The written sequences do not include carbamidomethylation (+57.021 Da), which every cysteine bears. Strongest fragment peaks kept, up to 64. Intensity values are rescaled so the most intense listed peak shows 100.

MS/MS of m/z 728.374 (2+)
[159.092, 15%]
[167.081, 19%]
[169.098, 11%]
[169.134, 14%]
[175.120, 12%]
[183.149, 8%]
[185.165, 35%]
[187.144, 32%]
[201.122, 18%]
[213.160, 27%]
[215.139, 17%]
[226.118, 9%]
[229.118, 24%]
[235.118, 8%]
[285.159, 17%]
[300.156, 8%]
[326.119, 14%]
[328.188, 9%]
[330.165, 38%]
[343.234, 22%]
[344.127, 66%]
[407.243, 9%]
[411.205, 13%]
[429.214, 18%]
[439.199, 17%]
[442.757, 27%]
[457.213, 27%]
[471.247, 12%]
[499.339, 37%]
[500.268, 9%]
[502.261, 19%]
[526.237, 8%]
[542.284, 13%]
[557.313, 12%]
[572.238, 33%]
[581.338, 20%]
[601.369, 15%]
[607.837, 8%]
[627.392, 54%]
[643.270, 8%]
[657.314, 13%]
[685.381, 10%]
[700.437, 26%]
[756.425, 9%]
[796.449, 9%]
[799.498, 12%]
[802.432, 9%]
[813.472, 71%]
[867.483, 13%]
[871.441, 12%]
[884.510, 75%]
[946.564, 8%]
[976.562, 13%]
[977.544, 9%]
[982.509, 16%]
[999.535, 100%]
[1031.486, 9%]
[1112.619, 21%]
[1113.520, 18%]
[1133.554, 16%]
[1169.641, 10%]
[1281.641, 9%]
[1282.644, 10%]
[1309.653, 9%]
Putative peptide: [-17.0265]-QMTLDAWQRPVK
How sure: secure
Runners-up: n/a
Elemental formula: C65H102N18O18S; Monoisotopic mass: 1454.7340 Da; Bonds covered: 7 of 11; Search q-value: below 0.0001; Residues whose order the peaks leave open: Q1-T3, P10-K12
Ion assignments: 159.09: Imm-W | 187.14: int(TL-CO) | 201.12: int(LD-CO) | 215.14: int(TL) | 229.12: int(LD) | 300.16: int(LDA) | 326.12: b3-H2O+ | 330.17: int(TLD) | 343.23: y3+ | 344.13: b3+ | 407.24: y6++ | 429.21: a4+ | 439.20: b4-H2O+ | 442.76: y7++ | 457.21: b4+ | 471.25: int(WQR) | 499.34: y4+ | 500.27: y8++ | 542.28: int(AWQR) | 572.24: b5+ | 627.39: y5+ | 643.27: b6+ | 796.45: y6-NH3+ | 813.47: y6+ | 867.48: y7-NH3+ | 884.51: y7+ | 982.51: y8-NH3+ | 999.54: y8+ | 1112.62: y9+ | 1113.52: b9+

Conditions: The specimen is from Cupriavidus metallidurans CH34. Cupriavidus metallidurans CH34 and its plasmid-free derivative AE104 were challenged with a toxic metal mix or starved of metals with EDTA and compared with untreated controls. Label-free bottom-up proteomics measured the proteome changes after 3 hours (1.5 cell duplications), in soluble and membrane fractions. Conditions of this sample: medium: Tris-buffered mineral salt medium with sodium gluconate. Proteins were cut into peptides with trypsin. Precursors were fragmented using HCD; instrument: Orbitrap Exploris 480.